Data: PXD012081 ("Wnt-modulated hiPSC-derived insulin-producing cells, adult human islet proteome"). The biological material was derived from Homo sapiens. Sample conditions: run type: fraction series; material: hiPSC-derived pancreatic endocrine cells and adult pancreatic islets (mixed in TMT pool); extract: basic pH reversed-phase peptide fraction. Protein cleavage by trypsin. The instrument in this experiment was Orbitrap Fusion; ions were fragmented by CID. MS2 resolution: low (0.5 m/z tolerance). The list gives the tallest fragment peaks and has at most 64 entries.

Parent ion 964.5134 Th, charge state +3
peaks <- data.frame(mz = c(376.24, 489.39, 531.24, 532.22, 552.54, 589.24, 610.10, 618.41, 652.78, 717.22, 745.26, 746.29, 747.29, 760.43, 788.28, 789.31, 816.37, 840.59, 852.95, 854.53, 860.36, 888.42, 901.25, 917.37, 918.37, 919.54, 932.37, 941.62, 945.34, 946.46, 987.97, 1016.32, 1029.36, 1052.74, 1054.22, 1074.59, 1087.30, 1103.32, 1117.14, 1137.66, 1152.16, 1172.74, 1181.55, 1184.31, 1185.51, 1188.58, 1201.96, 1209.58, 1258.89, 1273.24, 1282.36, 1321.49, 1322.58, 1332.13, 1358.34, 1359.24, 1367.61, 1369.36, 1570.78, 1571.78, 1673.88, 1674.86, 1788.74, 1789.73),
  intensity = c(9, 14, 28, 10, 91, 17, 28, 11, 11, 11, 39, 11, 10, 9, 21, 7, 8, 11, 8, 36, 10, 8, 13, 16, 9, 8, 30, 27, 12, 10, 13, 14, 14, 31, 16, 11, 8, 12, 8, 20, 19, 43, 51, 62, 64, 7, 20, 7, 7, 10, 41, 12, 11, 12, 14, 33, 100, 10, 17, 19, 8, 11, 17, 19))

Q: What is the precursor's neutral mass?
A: 2890.518 Da, which is the difference m/z − 1.00728 multiplied by 3.

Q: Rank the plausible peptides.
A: [TMT6plex]-VSDQELQSANASVDDSRLEELK[TMT6plex]
How sure: 90%
Also possible: none

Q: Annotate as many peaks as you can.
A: 376.24 y1, 489.39 y2, 618.41 y3, 860.36 y5, 552.54 y7^2+, 610.10 y8^2+, 760.43 y11^2+, 852.95 y13^2+, 888.42 y14^2+, 932.37 y15^2+, 1052.74 y17^2+, 1117.14 y18^2+, 745.26 y18^3+, 1181.55 y19^2+, 1282.36 y21^2+, 531.24 b3, 788.28 b5, 901.25 b6, 1029.36 b7, 1673.88 b14, 1788.74 b15, 1137.66 b19^2+, 1201.96 b20^2+, 1258.89 b21^2+, 1273.24 y21-H2O^2+, 1016.32 b17^2+ or y6, 532.22 b3 13C, 789.31 b5 13C, 1674.86 b14 13C, 1789.73 b15 13C

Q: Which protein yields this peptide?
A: Ubiquitin-like modifier-activating enzyme 1 (UBA1, P22314), residues 809 to 830.

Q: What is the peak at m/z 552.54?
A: m/z 552.54 is labelled y7^2+, which refers to the last 7 residues (SRLEELK), charge 2+.

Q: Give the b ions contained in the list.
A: b3, b5, b6, b7, b14, b15, b19, b20 and b21.

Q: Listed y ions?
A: y1, y2, y3, y5, y7, y8, y11, y13, y14, y15, y17, y18, y19 and y21.